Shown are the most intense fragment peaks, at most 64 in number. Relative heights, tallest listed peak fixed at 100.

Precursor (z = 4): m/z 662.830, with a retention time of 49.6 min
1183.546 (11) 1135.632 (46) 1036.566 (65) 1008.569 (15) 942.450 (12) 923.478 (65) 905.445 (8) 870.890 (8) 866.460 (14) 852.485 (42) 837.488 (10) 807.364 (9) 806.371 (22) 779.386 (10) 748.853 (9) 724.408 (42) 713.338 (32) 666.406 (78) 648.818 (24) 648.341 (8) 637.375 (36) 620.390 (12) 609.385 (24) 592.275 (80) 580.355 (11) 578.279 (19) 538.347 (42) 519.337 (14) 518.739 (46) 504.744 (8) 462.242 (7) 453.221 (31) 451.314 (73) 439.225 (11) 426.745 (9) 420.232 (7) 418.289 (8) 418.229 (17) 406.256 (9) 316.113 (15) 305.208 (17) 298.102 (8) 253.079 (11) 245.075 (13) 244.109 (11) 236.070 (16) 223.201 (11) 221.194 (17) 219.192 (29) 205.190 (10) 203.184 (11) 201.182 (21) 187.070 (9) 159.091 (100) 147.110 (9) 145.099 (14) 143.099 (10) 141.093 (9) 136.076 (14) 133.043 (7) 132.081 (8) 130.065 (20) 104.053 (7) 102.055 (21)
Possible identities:
1. [iTRAQ8plex]-DHSGGFMFIEADEALSGEK[iTRAQ8plex] 0.99
Monoisotopic mass: 2647.3049 Da | Explained intensity: 37% | Residues the ladder does not order: H2-F6
Fragment matches:
1183.546 (11) [b8] 1135.632 (46) [?] 1036.566 (65) [?] 1008.569 (15) [?] 942.450 (12) [?] 923.478 (65) [?] 905.445 (8) [b6] 870.890 (8) [b13^2] 866.460 (14) [?] 852.485 (42) [?] 837.488 (10) [y5] 807.364 (9) [?] 806.371 (22) [b12^2] 779.386 (10) [?] 748.853 (9) [b11^2] 724.408 (42) [y4] 713.338 (32) [b10^2] 666.406 (78) [?] 648.818 (24) [b9^2] 648.341 (8) [?] 637.375 (36) [y3] 620.390 (12) [?] 609.385 (24) [?] 592.275 (80) [b8^2] 580.355 (11) [y2] 578.279 (19) [?] 538.347 (42) [?] 519.337 (14) [?] 518.739 (46) [b7^2] 504.744 (8) [?] 462.242 (7) [?] 453.221 (31) [b6^2] 451.314 (73) [y1] 439.225 (11) [?] 426.745 (9) [?] 420.232 (7) [b1] 418.289 (8) [?] 418.229 (17) [?] 406.256 (9) [?] 316.113 (15) [int. EAD] 305.208 (17) [tag ion] 298.102 (8) [int. EAD-H2O] 253.079 (11) [?] 245.075 (13) [?] 244.109 (11) [?] 236.070 (16) [?] 223.201 (11) [?] 221.194 (17) [?] 219.192 (29) [?] 205.190 (10) [?] 203.184 (11) [?] 201.182 (21) [?] 187.070 (9) [?] 159.091 (100) [?] 147.110 (9) [?] 145.099 (14) [?] 143.099 (10) [?] 141.093 (9) [?] 136.076 (14) [?] 133.043 (7) [?] 132.081 (8) [?] 130.065 (20) [?] 104.053 (7) [imm(M)] 102.055 (21) [imm(E)]
Probably mixed in: [iTRAQ8plex]-TITMDGLVWGASK[iTRAQ8plex] [z=3] - 519.34 [b2], 538.35 [y2], 609.39 [y3], 620.39 [b3], 666.41 [y4], 852.49 [y5], 923.48 [b6], 1135.63 [b8]

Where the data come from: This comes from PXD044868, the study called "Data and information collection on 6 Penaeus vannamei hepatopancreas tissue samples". Taxonomy: Penaeus vannamei. Sample conditions: material: hepatopancreas; treatment: white spot syndrome virus infection; time: 12 h post infection. The proteins underwent trypsin digestion. Spectra were acquired on Q Exactive HF.